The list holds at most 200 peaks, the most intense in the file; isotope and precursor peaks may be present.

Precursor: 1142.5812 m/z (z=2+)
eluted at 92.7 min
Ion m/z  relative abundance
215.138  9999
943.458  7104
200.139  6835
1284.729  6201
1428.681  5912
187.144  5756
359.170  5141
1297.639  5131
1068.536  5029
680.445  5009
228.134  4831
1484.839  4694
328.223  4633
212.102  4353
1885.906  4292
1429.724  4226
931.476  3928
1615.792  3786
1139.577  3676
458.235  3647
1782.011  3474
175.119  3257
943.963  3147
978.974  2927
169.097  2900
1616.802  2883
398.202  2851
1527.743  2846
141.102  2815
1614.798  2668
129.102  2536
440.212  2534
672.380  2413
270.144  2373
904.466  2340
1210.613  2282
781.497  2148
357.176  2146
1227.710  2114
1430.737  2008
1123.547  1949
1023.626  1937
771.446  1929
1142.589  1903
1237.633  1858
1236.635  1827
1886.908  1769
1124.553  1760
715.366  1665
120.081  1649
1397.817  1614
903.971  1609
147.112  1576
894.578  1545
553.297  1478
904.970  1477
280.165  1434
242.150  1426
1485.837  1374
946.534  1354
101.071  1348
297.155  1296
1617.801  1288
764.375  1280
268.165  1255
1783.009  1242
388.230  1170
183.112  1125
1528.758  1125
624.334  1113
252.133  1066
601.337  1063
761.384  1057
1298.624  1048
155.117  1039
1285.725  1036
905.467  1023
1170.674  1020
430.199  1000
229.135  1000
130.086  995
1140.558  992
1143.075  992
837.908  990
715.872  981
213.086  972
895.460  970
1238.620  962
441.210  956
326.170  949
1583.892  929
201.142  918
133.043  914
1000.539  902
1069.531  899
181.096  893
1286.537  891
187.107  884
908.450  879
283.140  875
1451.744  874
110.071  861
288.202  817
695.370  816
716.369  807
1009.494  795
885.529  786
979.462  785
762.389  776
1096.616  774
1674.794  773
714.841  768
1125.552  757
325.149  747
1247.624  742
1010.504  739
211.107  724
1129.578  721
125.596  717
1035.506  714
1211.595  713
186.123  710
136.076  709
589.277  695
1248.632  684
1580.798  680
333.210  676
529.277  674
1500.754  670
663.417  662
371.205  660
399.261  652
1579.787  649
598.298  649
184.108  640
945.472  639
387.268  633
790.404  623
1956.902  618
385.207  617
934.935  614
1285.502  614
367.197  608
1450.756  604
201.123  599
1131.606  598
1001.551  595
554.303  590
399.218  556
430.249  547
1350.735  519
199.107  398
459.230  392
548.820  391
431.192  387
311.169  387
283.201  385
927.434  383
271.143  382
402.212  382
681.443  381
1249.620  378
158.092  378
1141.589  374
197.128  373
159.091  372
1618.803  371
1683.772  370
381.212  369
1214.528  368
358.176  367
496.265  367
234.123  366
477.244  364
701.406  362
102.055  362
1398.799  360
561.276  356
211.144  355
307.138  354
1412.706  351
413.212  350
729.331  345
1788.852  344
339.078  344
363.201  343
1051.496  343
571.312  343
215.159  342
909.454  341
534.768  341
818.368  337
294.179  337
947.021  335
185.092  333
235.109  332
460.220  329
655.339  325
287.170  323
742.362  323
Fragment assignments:
- 110.071: imm. H
- 120.081: imm. F
- 133.043: imm. C(cam)
- 158.092: y(1)-NH3
- 175.119: y(1)
- 187.144: a(2)
- 197.128: b(2)-H2O
- 215.138: b(2)
- 283.140: APN internal
- 328.223: b(3)
- 359.170: PNF internal
- 371.205: y(3)-NH3
- 388.230: y(3)
- 399.261: b(4)
- 589.277: PNFVM internal
- 601.337: y(5)
- 655.339: y(6)-NH3
- 672.380: y(6)
- 714.841: y(13)++
- 764.375: y(14)++
- 771.446: y(7)
- 837.908: y(15)++
- 931.476: y(8)
- 934.935: y(17)-NH3++
- 943.458: y(17)++
- 943.963: y(17)++ M+1
- 978.974: y(18)++
- 1035.506: y(19)++
- 1051.496: y(9)-NH3
- 1068.536: y(9)
- 1069.531: y(9) M+1
- 1139.577: y(10)
- 1142.589: prec++
- 1210.613: y(11)
- 1297.639: y(12)
- 1428.681: y(13)
- 1527.743: y(14)
- 1528.758: y(14) M+1
- 1674.794: y(15)
- 1788.852: y(16)
- 1885.906: y(17)
- 1886.908: y(17) M+1
Likeliest peptide: TLIAPNFVMSAAHC[Carbamidomethyl]VANVNVR
How sure: very strong, 99%
Mods: carbamidomethylation on C14 | Formula: C99H162N30O28S2 | Precursor mass error: -6.0 ppm | Matched intensity: 35% | Bonds covered: 17 of 20 | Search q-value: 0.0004 | Protein: Neutrophil elastase (ELANE, P08246) | Protein positions: 58-78 | Observed mass: 2283.148 Da | Termini: one end was not made by the enzyme | Residues whose order the peaks leave open: T1-L2, N17-V18, N19-V20

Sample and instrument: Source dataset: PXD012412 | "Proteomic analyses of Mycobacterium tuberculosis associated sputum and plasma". The study's record names Mycobacterium tuberculosis and Homo sapiens. Conditions of this sample: extract: FASP tryptic digest. For digestion, trypsin was used. Run on Q Exactive, fragmented with HCD.